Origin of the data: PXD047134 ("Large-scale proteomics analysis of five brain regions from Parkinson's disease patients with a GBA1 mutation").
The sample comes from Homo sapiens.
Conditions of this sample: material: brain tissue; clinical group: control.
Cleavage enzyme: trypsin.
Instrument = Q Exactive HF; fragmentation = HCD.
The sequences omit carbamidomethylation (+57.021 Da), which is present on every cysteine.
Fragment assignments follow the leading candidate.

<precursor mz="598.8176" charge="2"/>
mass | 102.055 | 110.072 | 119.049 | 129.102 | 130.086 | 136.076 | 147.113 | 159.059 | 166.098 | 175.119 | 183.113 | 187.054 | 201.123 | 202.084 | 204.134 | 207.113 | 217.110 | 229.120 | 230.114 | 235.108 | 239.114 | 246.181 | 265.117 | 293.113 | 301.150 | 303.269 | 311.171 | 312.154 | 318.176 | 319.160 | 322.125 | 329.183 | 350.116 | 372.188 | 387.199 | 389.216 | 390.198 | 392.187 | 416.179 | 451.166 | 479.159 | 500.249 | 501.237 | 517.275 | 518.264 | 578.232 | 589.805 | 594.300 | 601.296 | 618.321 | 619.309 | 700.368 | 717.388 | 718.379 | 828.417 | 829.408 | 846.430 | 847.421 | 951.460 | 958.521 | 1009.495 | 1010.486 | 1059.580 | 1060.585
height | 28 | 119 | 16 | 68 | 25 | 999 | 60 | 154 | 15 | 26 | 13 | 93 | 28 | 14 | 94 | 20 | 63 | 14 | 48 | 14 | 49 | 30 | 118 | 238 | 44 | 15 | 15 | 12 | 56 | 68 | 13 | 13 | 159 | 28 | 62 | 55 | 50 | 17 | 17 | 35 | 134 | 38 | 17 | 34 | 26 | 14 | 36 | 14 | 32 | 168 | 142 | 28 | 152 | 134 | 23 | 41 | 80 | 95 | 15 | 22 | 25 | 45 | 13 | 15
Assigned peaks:
147.113 y1
246.181 y2
958.521 y8
239.114 b2
594.300 b5
951.460 b8
129.102 y1-H2O
130.086 y1-NH3
828.417 y7-NH3
102.055 imm. E
110.072 imm. H
Peptide call: HTLNQIDEVK
Est. probability: 90%
Modified residues: none | Monoisotopic mass: 1195.6197 Da | Error: +0.8 ppm | Explained intensity: 10% | Backbone bonds with an ion: 4 of 9 | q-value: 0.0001 | Order taken from the database: H1-T2, L3-Q5, I6-E8